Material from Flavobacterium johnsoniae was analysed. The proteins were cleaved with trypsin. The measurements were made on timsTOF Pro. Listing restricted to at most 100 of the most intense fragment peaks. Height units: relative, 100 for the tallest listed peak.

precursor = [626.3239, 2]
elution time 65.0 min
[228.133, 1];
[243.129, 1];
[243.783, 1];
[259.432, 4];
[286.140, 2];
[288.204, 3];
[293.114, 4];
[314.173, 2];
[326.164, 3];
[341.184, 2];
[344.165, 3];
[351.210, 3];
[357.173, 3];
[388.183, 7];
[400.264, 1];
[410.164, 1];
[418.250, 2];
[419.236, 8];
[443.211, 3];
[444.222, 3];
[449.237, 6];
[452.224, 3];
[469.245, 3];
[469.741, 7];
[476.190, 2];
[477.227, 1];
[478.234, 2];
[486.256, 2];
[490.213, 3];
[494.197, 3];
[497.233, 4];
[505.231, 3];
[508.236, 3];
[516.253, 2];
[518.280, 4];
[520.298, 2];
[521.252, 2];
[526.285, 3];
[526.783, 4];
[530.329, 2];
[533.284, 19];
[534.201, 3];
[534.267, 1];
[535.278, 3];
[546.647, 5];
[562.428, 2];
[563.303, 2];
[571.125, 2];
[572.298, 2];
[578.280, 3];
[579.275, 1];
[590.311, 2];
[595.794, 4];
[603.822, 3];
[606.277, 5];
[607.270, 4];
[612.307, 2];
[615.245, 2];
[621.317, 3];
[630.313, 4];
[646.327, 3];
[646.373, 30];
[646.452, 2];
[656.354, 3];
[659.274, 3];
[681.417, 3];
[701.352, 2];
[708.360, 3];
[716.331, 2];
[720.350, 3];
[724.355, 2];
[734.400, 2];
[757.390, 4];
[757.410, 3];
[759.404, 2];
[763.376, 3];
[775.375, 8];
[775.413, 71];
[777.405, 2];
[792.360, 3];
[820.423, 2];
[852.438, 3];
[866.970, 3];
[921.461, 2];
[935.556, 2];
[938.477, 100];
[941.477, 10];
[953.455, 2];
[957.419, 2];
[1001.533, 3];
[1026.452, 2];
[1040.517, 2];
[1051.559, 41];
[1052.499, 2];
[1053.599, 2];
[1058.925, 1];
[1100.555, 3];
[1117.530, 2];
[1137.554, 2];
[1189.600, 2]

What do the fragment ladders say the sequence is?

Charge 2+ and m/z 626.3239 put the neutral mass of the precursor at 1250.633 Da.

We read the y series from the C-terminus, starting from water plus a proton (19.018):
y2 288.204: +269.186 = a gap (could be L/I + R, in either order)
y3 419.236: +131.032 = M
y4 533.284: +114.048 = N
y5 646.373: +113.089 = L/I
y6 775.413: +129.040 = E
y7 938.477: +163.064 = Y
y8 1051.559: +113.082 = L/I
From the end of the y ladder to the whole peptide (MH+): 200.08 = a gap (could be A + E, in either order)

b series, N-terminal residue first, counted from a proton (1.007):
b? 314.173: +313.166 = an unread stretch
b? 477.227: +163.054 = Y
b? 606.277: +129.050 = E

Result: [gap 200.08]LYELNM[gap 269.186], incomplete where a mass is shown. L is written for L/I.

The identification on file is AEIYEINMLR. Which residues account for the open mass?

- AE: calculated 200.080, observed 200.08
- LR: calculated 269.185, observed 269.186
The peptide's calculated mass is 1250.633 Da.

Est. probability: 0.99
Interpreted peaks:
mz,ion
228.133,IN internal
288.204,y2
293.114,YE internal
314.173,b3
419.236,y3
449.237,a4
469.741,y7^2
477.227,b4
516.253,y4-NH3
526.285,y8^2
533.284,y4
578.280,a5
606.277,b5
646.373,y5
701.352,b6-H2O
757.410,y6-H2O
775.413,y6
921.461,y7-NH3
938.477,y7
1051.559,y8